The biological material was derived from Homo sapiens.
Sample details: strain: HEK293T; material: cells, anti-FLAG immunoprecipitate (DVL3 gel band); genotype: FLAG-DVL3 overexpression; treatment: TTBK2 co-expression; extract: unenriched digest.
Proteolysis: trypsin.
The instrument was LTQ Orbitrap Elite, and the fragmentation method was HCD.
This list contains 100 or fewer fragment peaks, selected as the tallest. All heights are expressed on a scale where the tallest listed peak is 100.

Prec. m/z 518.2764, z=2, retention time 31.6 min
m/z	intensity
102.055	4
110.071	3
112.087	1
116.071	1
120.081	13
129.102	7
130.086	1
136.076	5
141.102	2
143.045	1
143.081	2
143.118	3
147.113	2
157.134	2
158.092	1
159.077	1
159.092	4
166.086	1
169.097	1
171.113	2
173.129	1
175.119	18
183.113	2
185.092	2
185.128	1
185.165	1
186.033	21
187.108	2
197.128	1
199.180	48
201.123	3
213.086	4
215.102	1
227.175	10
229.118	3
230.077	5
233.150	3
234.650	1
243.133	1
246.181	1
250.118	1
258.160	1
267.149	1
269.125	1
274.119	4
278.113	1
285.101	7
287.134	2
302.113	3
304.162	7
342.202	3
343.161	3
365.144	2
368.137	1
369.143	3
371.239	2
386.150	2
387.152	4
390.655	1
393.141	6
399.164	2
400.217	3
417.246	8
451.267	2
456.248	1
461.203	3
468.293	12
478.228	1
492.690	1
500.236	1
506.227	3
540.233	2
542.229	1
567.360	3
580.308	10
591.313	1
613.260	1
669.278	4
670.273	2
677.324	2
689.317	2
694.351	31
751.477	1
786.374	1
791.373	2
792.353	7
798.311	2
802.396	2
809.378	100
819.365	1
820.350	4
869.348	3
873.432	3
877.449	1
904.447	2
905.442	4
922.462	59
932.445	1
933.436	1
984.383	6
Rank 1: ILDNYIER (0.99)
Modified residues: none; Calculated mass: 1034.5397 Da; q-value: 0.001; From protein: ATP-dependent DNA/RNA helicase DHX36 (DHX36, Q9H2U1); Taxon: Homo sapiens; Neutral mass: 1034.538 Da; Termini: one end was not made by the enzyme; Order taken from the database: none
Labelled peaks: 809.378 is y6+; 922.462 is y7+; 199.180 is a2+; 694.351 is y5+; 175.119 is y1+; 580.308 is y4+; 227.175 is b2+; 417.246 is y3+; 792.353 is y6-NH3+; 304.162 is y2+; 393.141 is internal-DNY; 230.077 is internal-DN; 136.076 is Y immonium; 905.442 is y7-NH3+; 102.055 is E immonium; 342.202 is b3+; 201.123 is internal-LD-CO; 400.217 is y3-NH3+; 229.118 is internal-LD; 506.227 is internal-LDNY; 343.161 is internal-LDN; 791.373 is y6-H2O+; 677.324 is y5-NH3+; 287.134 is y2-NH3+; 904.447 is y7-H2O+; 158.092 is y1-NH3+; 456.248 is b4+; 278.113 is internal-NY; 250.118 is internal-NY-CO; 112.087 is R-NH3 immonium; 243.133 is internal-IE